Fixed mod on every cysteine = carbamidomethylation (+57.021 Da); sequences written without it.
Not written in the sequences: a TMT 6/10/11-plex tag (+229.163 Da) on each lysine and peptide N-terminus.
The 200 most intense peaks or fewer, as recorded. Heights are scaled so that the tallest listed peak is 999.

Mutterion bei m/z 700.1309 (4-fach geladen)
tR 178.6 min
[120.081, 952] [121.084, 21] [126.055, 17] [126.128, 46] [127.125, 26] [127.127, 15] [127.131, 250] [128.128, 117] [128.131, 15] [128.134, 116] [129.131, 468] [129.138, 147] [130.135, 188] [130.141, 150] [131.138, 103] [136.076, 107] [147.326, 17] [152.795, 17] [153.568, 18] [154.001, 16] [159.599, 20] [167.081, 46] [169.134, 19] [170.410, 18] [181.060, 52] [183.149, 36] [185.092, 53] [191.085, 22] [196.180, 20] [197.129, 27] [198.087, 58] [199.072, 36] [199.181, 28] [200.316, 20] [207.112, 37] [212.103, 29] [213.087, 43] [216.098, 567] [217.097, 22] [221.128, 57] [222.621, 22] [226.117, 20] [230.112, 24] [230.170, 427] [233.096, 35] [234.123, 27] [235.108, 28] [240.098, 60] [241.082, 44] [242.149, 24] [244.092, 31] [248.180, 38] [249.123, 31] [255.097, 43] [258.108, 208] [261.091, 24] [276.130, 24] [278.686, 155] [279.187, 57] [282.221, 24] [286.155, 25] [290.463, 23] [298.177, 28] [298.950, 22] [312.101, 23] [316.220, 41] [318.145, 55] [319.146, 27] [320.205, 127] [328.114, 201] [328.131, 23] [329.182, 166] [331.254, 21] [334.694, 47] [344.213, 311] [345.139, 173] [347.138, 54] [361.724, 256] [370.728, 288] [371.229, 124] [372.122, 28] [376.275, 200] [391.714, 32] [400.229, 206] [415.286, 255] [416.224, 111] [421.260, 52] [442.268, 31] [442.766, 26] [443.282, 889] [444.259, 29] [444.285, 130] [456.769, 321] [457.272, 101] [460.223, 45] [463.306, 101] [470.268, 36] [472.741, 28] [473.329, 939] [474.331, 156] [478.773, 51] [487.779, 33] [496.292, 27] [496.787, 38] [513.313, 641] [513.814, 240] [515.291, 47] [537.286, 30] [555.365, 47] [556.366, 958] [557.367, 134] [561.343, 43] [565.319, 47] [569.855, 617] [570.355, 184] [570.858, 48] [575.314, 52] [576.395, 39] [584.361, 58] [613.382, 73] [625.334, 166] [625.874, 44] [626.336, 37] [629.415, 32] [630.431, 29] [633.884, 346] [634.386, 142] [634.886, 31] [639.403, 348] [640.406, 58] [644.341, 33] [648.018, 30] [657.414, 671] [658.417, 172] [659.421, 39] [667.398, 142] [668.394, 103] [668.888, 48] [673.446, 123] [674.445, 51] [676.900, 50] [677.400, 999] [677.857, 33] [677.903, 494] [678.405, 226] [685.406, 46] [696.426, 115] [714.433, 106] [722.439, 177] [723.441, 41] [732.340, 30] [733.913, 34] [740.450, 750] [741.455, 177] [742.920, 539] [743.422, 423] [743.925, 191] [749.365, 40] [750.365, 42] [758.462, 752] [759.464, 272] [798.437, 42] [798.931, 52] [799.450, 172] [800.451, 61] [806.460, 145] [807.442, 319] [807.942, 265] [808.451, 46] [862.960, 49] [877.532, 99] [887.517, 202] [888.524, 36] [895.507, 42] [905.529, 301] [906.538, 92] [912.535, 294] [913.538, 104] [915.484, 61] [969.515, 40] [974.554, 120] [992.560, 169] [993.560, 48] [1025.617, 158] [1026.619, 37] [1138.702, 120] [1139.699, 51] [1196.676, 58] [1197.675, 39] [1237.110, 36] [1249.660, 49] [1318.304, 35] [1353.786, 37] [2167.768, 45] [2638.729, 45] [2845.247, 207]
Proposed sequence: NVLTTFSQEMSQLILNEM[Oxidation]PK
ID confidence: about even, 60%
Next best: NVLTTFSQEM[Oxidation]SQLILNEMPK, less likely, 30%
Source protein: Probable ATP-dependent RNA helicase DDX60 (DDX60, Q8IY21)
Annotated peaks, assuming the first:
m/z 120.081: Imm-F
m/z 121.084: Imm-F M+1
m/z 126.128: reporter ion
m/z 127.125: reporter ion
m/z 127.127: reporter ion
m/z 127.131: reporter ion
m/z 128.128: reporter ion
m/z 128.131: reporter ion
m/z 128.134: reporter ion
m/z 129.131: reporter ion
m/z 129.138: reporter ion
m/z 130.135: reporter ion
m/z 130.141: reporter ion
m/z 131.138: reporter ion
m/z 198.087: SQ-18 internal
m/z 207.112: FS-28 internal
m/z 216.098: SQ internal
m/z 217.097: FS-18 internal
m/z 221.128: TF-28 internal
m/z 230.112: QE-28 internal
m/z 230.170: intact tag
m/z 233.096: EM-28 internal
m/z 235.108: FS internal
m/z 240.098: QE-18 internal
m/z 242.149: QL internal
m/z 244.092: NE internal
m/z 249.123: TF internal
m/z 258.108: QE internal
m/z 261.091: EM internal
m/z 316.220: a(1)
m/z 329.182: SQL internal
m/z 344.213: b(1)
m/z 345.139: SQE internal
m/z 347.138: MSQ internal
m/z 376.275: y(1)
m/z 415.286: a(2)
m/z 442.268: SQLI internal
m/z 443.282: b(2)
m/z 444.285: b(2) M+1
m/z 460.223: MSQL internal
m/z 473.329: y(2)
m/z 474.331: y(2) M+1
m/z 556.366: b(3)
m/z 557.367: b(3) M+1
m/z 629.415: a(4)
m/z 639.403: b(4)-18
m/z 640.406: b(4)-18 M+1
m/z 657.414: b(4)
m/z 658.417: b(4) M+1
m/z 659.421: b(4) M+2
m/z 685.406: y(4)-64
m/z 740.450: b(5)-18
m/z 741.455: b(5)-18 M+1
m/z 758.462: b(5)
m/z 759.464: b(5) M+1
m/z 799.450: y(5)-64
m/z 800.451: y(5)-64 M+1
m/z 877.532: a(6)
m/z 887.517: b(6)-18
m/z 888.524: b(6)-18 M+1
m/z 905.529: b(6)
m/z 906.538: b(6) M+1
m/z 912.535: y(6)-64
m/z 913.538: y(6)-64 M+1
m/z 974.554: b(7)-18
m/z 992.560: b(7)
m/z 993.560: b(7) M+1
m/z 1025.617: y(7)-64
m/z 1026.619: y(7)-64 M+1
m/z 1138.702: y(8)-64
m/z 1139.699: y(8)-64 M+1
m/z 1249.660: b(9)
m/z 1353.786: y(10)-64
Probable co-eluting peptide: SGYPDIGFPLFPLSK (3+), giving y(2) 463.306, b(3) 537.286, y(3) 576.395, y(4) 673.446, b(5) 749.365

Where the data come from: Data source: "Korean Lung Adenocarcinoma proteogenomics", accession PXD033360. Sampled organism(s): Homo sapiens. Recorded for this sample: material: lung tissue; clinical group: never-smoker lung adenocarcinoma without EGFR or ALK alteration; extract: tryptic peptides, high-pH reversed-phase fraction, global proteome; fraction: 23. The digesting enzyme was trypsin. The instrument in this experiment was Q Exactive; ions were fragmented by HCD.